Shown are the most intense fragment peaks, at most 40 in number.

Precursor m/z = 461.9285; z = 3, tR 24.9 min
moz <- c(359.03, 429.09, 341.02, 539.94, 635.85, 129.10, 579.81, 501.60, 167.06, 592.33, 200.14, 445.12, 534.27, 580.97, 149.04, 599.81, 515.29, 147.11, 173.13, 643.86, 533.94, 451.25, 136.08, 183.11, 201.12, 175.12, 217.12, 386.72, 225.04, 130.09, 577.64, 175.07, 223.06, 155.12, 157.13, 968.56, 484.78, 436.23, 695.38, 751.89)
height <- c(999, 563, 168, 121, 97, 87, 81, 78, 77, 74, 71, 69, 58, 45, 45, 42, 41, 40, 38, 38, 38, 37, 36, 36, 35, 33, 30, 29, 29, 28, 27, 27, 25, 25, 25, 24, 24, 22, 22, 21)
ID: LSSQNGQLRGPVK
Confidence in the match: 0.80
Neutral mass: 1382.764 Da
Assignments:
147.11 y1
968.56 y9
484.78 y9++
592.33 y11++
635.85 y12++
201.12 b2
129.10 y1-H2O
130.09 y1-NH3
183.11 b2-H2O
173.13 a2

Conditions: Sample organism: Mus musculus. Experimental condition: strain: NRAS-mutated mouse melanoma cells; material: cultured melanoma cells; medium: HAM F-12 with 10% fetal bovine serum; extract: anti-ARAF immunoprecipitation, on-bead tryptic digest. The peptides result from digestion with trypsin. Spectra from Q Exactive HF-X, fragmentation method HCD.